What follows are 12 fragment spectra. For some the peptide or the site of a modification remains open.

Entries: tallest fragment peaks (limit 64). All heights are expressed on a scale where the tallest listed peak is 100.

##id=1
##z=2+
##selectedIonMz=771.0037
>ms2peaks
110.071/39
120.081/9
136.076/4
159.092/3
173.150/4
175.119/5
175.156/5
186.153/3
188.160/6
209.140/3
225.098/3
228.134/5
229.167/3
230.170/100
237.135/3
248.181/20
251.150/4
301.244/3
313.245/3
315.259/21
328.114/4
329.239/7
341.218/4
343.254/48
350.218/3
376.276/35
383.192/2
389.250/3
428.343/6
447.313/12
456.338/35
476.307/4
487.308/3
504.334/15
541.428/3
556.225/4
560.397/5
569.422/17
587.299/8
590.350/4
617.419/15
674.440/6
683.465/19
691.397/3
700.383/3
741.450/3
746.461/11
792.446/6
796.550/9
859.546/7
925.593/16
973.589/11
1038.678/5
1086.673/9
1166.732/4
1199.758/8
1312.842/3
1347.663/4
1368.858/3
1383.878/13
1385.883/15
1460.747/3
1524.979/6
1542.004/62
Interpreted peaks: nothing assigned
Best match: unknown

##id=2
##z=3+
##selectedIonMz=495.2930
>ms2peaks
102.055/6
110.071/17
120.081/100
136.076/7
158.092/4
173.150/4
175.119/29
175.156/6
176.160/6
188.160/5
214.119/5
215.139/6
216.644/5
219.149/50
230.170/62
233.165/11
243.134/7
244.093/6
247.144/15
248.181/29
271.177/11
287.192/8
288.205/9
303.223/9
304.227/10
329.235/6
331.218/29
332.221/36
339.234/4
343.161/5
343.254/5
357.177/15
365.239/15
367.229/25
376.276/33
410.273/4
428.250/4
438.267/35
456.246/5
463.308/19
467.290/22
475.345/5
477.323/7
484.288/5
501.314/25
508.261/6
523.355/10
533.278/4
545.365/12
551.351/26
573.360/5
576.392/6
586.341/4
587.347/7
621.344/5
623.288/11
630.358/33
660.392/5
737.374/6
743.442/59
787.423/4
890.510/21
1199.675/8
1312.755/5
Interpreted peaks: nothing assigned
Best match: unassigned

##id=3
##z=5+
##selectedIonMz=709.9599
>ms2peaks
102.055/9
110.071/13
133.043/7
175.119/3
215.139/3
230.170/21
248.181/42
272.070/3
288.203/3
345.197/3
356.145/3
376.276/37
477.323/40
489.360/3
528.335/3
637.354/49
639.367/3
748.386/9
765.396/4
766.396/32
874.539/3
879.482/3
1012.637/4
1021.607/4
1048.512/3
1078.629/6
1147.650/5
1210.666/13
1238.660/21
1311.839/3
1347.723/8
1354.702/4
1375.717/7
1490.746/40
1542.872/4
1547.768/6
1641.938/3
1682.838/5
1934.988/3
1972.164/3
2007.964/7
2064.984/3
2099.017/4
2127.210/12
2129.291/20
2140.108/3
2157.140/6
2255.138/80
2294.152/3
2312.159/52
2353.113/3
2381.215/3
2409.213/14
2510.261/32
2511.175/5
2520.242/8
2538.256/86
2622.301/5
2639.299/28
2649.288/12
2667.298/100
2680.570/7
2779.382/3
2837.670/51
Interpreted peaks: nothing assigned
Best match: unknown

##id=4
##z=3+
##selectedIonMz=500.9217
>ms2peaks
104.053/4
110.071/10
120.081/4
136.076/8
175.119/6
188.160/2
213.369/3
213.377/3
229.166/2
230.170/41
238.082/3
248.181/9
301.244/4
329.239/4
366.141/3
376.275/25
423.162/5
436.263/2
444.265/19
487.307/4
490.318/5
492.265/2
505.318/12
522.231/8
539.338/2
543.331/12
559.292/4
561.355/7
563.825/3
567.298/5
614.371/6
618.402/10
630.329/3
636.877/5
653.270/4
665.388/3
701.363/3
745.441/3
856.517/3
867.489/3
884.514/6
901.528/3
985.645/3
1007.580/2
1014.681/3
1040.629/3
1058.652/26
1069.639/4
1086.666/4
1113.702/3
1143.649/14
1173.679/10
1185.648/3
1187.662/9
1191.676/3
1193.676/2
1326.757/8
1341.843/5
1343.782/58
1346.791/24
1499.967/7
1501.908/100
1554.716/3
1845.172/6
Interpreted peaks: nothing assigned
Best match: unassigned

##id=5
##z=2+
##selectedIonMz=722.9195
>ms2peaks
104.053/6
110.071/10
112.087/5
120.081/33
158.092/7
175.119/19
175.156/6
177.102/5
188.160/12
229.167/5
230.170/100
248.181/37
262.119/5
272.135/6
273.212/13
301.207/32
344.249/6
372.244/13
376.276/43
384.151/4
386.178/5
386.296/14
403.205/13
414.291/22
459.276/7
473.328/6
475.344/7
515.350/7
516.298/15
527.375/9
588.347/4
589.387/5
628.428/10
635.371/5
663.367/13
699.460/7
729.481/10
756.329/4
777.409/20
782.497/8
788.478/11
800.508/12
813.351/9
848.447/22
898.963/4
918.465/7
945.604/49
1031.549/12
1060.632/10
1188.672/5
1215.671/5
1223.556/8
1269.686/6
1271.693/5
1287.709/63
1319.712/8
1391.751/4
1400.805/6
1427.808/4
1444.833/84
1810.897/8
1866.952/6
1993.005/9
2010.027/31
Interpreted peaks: [(175.119, "y(1) +R"), (918.465, "y(8)"), (1031.549, "y(9) +I"), (301.207, "b(1) +(tmt)-A"), (414.291, "b(2) +I"), (527.375, "b(3) +I"), (628.428, "b(4) +T"), (158.092, "y(1)-NH3"), (273.212, "a(1)"), (386.296, "a(2)"), (1444.833, "p"), (112.087, "R-NH3 immonium"), (230.170, "tag ion")]
Best match: (tmt)-AIITDSVK(ac)NGR
Confidence: probable
PTMs: a TMT 6/10/11-plex tag on the N-terminus and acetylation on K8
Protein match: Importin-9 (IPO9, Q96P70)

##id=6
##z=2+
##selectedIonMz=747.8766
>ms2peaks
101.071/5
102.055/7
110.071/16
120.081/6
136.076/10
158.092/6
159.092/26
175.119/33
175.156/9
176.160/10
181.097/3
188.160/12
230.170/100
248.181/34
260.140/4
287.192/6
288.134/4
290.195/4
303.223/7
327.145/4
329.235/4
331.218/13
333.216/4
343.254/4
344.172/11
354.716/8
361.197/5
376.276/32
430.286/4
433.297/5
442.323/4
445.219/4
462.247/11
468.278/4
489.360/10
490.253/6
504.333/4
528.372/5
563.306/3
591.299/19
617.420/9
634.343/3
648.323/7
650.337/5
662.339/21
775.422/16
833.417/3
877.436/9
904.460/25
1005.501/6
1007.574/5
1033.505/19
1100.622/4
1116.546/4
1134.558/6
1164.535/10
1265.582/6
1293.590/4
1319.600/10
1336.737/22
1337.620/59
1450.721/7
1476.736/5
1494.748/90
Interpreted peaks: nothing assigned
Best match: none found

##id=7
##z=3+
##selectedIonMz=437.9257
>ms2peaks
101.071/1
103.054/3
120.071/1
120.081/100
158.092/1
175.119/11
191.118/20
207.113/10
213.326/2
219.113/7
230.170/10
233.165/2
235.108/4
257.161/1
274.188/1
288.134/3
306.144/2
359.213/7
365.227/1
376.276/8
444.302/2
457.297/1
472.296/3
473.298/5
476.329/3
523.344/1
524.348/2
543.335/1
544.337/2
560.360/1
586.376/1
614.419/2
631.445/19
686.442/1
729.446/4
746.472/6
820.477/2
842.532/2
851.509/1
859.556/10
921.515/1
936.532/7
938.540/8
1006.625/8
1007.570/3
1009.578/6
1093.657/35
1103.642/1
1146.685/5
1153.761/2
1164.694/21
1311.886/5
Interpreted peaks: nothing assigned
Best match: no confident match

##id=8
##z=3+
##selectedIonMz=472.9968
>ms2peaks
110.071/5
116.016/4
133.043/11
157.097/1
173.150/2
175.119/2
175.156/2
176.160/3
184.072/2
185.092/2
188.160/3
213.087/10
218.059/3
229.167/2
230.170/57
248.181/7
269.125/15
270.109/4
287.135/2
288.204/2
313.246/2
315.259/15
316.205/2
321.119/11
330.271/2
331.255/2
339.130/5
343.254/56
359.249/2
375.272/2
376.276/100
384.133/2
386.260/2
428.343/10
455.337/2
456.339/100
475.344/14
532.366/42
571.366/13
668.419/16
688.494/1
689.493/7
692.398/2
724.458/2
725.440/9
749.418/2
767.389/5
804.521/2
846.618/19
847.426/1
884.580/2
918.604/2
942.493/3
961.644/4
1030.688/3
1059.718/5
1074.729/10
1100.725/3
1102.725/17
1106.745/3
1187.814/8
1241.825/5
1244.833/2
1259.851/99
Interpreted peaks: nothing assigned
Best match: no peptide assigned

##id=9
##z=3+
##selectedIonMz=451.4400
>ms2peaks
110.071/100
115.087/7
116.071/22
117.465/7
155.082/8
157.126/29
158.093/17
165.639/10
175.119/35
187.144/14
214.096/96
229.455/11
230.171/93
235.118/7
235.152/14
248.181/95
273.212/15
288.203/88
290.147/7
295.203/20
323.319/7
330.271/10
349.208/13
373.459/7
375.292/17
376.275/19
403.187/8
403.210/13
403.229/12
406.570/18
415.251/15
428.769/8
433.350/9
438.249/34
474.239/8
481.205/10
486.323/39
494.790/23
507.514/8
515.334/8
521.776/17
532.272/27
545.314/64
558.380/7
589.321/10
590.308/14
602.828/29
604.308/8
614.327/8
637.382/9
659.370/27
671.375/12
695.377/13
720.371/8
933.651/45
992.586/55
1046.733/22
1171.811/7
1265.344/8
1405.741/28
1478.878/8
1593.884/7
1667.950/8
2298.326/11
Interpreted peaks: nothing assigned
Best match: unidentified

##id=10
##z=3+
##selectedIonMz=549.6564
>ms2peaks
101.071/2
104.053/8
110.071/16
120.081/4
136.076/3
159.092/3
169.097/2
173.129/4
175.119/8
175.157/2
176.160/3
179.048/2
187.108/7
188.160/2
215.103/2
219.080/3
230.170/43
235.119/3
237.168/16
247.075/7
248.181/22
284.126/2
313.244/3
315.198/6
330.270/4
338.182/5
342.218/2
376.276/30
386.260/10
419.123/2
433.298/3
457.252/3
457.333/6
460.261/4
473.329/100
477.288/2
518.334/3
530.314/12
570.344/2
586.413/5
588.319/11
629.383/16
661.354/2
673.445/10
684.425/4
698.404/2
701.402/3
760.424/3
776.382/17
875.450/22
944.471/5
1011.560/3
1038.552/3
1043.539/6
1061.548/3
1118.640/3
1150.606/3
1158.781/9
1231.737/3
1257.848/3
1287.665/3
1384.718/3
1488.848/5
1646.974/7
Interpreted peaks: nothing assigned
Best match: unassigned

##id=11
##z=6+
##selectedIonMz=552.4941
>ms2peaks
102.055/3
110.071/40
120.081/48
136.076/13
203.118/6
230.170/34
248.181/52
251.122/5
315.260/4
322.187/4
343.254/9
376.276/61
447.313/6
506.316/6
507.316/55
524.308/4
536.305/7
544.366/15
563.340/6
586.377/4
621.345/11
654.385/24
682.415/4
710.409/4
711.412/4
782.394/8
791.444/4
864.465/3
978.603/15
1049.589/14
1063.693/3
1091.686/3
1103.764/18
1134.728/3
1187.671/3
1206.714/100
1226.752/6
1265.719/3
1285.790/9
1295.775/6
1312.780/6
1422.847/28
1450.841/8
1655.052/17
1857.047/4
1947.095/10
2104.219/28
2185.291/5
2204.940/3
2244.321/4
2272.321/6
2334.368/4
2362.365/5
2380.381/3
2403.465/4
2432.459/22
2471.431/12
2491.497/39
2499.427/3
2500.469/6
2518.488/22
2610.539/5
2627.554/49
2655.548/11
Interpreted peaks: nothing assigned
Best match: no confident match

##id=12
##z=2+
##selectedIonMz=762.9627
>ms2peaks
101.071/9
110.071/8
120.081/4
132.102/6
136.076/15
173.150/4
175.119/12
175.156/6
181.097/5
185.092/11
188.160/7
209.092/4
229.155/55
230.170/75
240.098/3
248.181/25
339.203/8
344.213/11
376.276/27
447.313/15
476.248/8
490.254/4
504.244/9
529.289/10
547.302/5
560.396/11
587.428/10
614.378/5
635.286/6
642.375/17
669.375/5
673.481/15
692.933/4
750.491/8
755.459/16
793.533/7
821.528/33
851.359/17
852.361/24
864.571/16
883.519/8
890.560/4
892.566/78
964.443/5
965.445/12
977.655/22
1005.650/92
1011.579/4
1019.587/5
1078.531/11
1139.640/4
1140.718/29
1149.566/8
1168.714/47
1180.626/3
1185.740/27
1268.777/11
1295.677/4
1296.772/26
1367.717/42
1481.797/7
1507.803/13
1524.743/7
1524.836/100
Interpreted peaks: nothing assigned
Best match: not identified

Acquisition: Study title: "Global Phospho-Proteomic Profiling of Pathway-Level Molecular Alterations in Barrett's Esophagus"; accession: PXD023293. The biological source of the sample is Homo sapiens. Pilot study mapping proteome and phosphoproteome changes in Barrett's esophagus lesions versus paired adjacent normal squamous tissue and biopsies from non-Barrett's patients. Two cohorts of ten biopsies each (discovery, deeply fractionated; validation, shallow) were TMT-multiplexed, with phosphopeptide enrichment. Protease: trypsin. The experiment used Q Exactive HF-X as its mass spectrometer. Fragment m/z values are singly charged equivalents where a charge could be assigned, and as recorded otherwise.